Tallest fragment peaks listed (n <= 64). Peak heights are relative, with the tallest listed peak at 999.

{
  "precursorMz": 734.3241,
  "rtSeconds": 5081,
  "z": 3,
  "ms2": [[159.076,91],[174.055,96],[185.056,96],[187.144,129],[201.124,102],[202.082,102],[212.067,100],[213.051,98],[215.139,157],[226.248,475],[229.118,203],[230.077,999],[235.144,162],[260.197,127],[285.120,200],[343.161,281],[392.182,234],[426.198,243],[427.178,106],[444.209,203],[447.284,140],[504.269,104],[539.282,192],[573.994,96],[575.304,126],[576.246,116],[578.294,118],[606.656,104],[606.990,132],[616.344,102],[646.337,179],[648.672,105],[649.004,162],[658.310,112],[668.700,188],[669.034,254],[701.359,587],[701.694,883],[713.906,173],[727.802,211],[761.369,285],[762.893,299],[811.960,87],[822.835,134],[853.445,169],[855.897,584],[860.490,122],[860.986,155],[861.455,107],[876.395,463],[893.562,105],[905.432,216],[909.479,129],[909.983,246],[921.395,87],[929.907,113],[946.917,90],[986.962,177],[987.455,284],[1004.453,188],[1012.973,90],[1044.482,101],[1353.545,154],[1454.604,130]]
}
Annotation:
y2 +IK: 260.20
y4 +DE: 504.27
y5 +A: 575.30
y6 +A: 646.34
y7 +D: 761.37
y8 +D: 876.40
y9 +Q: 1004.45
y10++ +M[+15.9949]: 576.25
y12 +SD: 1353.55
y13 +T: 1454.60
y13++: 727.80
y14++ +W[+3.9949]: 822.84
y16++ +TL: 929.91
b2 +DN: 230.08
b3 +L: 343.16
b4 +T: 444.21
y16-NH3++: 921.40
b2-H2O: 212.07
b2-NH3: 213.05
b4-H2O: 426.20
b5-H2O: 539.28
a2: 202.08
Best hit: DNLTLW[+3.9949]TSDM[+15.9949]QDDAADEIK
Confidence: 90%
Modifications: oxidation to kynurenine on W6 and oxidation on M10; Calculated monoisotopic mass: 2199.9478 Da; Observed mass: 2199.950 Da

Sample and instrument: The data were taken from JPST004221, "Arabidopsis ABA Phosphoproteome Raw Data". The biological material was derived from Arabidopsis thaliana. Sample details: strain: Col-0; genotype: wild type; material: shoot; treatment: abscisic acid (ABA); dose: 50 µM; time: 90 min; extract: phosphopeptide enrichment (HAMMOC). Proteolysis: trypsin. Measured on Q Exactive (HCD).